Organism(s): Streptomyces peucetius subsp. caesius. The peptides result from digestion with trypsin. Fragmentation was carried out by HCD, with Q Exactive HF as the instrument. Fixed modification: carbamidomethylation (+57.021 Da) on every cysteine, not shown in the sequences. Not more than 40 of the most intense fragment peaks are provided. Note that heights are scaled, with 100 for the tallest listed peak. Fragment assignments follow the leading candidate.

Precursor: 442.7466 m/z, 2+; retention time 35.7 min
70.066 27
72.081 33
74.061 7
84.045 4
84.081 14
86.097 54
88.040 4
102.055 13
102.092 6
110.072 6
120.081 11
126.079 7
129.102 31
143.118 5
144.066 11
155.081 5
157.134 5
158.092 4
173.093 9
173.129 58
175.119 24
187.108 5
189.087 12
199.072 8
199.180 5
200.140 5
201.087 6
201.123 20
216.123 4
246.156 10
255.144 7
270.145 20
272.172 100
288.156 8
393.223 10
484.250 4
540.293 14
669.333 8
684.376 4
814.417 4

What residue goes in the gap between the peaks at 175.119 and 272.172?
Subtraction gives 97.053, which matches the residue mass of proline (P) (97.053).

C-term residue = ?
Arginine, symbol R.

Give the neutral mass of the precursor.
It comes to 883.479 Da, via (m/z − 1.00728) × 2.

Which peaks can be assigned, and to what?
| m/z | ion |
|---|---|
| 175.12 | y1 +R |
| 272.17 | y2 +P |
| 484.25 | y4 +PD |
| 201.12 | b2 +SL |
| 288.16 | b3 +S |
| 158.09 | y1-NH3 |
| 255.14 | y2-NH3 |
| 270.15 | b3-H2O |
| 173.13 | a2 |
| 70.07 | P immonium |
| 86.10 | L/I immonium |
| 88.04 | D immonium |

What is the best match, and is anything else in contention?
  SLSIPDPR - 99%

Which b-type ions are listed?
b2 and b3.